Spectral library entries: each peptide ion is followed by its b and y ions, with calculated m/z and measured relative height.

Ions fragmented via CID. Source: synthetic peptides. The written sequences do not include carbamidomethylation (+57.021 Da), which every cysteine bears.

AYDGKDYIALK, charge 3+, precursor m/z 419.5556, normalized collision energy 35
235.108	7	b2
331.234	5	y3
350.135	2	b3
444.318	2	y4
454.266	7	y8(2+)
499.235	1	b9(2+)
511.779	100	y9(2+)
555.777	2	b10(2+)
593.311	8	y10(2+)
813.341	2	b7

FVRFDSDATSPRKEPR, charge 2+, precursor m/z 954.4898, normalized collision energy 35
272.172	5	y2
403.245	5	b3
529.309	3	y4
622.323	2	y11(2+)
665.341	62	b5
752.373	3	b6
753.371	2	y13(2+)
754.386	3	b13(2+)
782.463	5	y6
818.908	11	b14(2+)
831.421	2	y14(2+)
867.400	100	b7
869.495	8	y7
938.437	23	b8
1039.484	2	b9
1041.580	52	y9
1126.516	3	b10
1156.607	3	y10
1243.639	31	y11
1379.670	2	b12
1507.765	6	b13
1636.808	9	b14

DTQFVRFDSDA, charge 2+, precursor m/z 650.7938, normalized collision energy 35
205.082	6	y2
217.082	3	b2
292.114	11	y3
345.140	10	b3
407.141	6	y4
447.727	4	b7(2+)
492.209	30	b4
505.241	11	b8(2+)
542.757	37	y9(2+)
548.757	12	b9(2+)
554.209	29	y5
591.277	47	b5
593.280	8	y10(2+)
606.270	100	b10(2+)
710.310	91	y6
747.378	46	b6
809.379	46	y7
894.447	20	b7
956.447	51	y8
1009.474	41	b8
1084.506	7	y9
1096.506	27	b9
1211.533	1	b10

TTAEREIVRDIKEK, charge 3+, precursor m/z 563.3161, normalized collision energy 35
259.171	1	y4(2+)
276.155	2	y2
403.182	1	b4
500.811	29	y8(2+)
517.334	8	y4
528.793	3	b9(2+)
586.307	35	b10(2+)
632.361	2	y5
642.849	4	b11(2+)
643.383	10	y10(2+)
688.326	10	b6
706.896	58	b12(2+)
707.904	62	y11(2+)
743.423	5	y12(2+)
771.418	100	b13(2+)
801.410	1	b7

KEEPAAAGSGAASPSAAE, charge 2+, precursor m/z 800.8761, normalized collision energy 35
290.135	2	y3
387.187	7	b3
474.219	68	y5
484.240	3	b4
485.235	3	b11(2+)
555.277	12	b5
561.251	39	y6
564.270	1	b13(2+)
612.796	2	b14(2+)
626.314	28	b6
632.289	11	y7
656.312	5	b15(2+)
691.831	43	b16(2+)
697.352	46	b7
703.326	5	y8
727.350	88	b17(2+)
754.373	9	b8
760.347	14	y9
841.405	16	b9
847.379	7	y10
898.427	8	b10
904.401	38	y11
969.464	27	b11
975.438	28	y12
1040.501	63	b12
1046.475	13	y13
1127.533	100	b13
1214.565	23	y15
1311.618	6	b15
1343.607	2	y16
1382.655	6	b16

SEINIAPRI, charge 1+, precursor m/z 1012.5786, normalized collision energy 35
385.256	6	y3
444.209	3	b4
456.293	6	y4
557.293	5	b5
569.377	5	y5
628.330	4	b6
683.420	21	y6
796.504	100	y7
881.484	15	b8

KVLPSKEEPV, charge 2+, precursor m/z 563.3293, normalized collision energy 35
215.139	27	y2
228.171	5	b2
341.255	24	b3
344.182	2	y3
393.206	6	y7(2+)
438.307	3	b4
449.748	9	y8(2+)
456.263	6	b8(2+)
473.224	2	y4
499.282	19	y9(2+)
504.790	21	b9(2+)
525.340	15	b5
601.319	3	y5
653.434	5	b6
688.351	4	y6
782.477	6	b7
785.404	100	y7
898.488	55	y8
911.520	57	b8
997.556	26	y9

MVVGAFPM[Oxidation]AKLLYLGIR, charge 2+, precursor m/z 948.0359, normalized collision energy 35
458.243	8	b5
605.312	12	b6
621.372	12	y5
637.854	8	b12(2+)
645.884	20	y11(2+)
719.385	20	b13(2+)
734.456	16	y6
754.937	4	y13(2+)
783.447	32	y14(2+)
832.981	28	y15(2+)
847.540	12	y7
882.516	4	y16(2+)
975.635	8	y8
1046.672	8	y9
1161.616	4	b11
1274.700	8	b12
1290.760	100	y11
1437.763	20	b13
1565.887	8	y14

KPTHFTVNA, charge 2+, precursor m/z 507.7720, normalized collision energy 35
204.098	27	y2
226.155	13	b2
303.166	6	y3
327.203	2	b3
356.692	5	b6(2+)
404.214	7	y4
406.227	18	b7(2+)
443.725	2	y8(2+)
463.248	100	b8(2+)
464.262	91	b4
551.282	8	y5
611.330	17	b5
688.341	7	y6
712.378	16	b6
789.389	9	y7
811.446	65	b7
886.442	7	y8

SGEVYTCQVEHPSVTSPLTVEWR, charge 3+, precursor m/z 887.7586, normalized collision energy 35
274.103	5	b3
361.198	3	y2
373.172	7	b4
450.751	2	y7(2+)
490.241	2	y3
494.267	1	y8(2+)
536.235	5	b5
544.790	2	y9(2+)
589.309	2	y4
637.283	4	b6
686.367	9	y12(2+)
690.357	6	y5
737.817	1	b13(2+)
754.896	16	y13(2+)
787.351	6	b14(2+)
797.313	8	b7
803.441	1	y6
819.418	9	y14(2+)
837.875	6	b15(2+)
868.952	22	y15(2+)
900.494	17	y7
925.372	4	b8
932.981	5	y16(2+)
986.459	2	b18(2+)
987.526	9	y8
1012.997	28	y17(2+)
1024.440	3	b9
1063.520	67	y18(2+)
1088.573	13	y9
1145.052	100	y19(2+)
1151.039	4	b21(2+)
1153.483	5	b10
1187.642	2	y10
1194.586	21	y20(2+)
1274.674	1	y11
1290.542	5	b11
1371.727	4	y12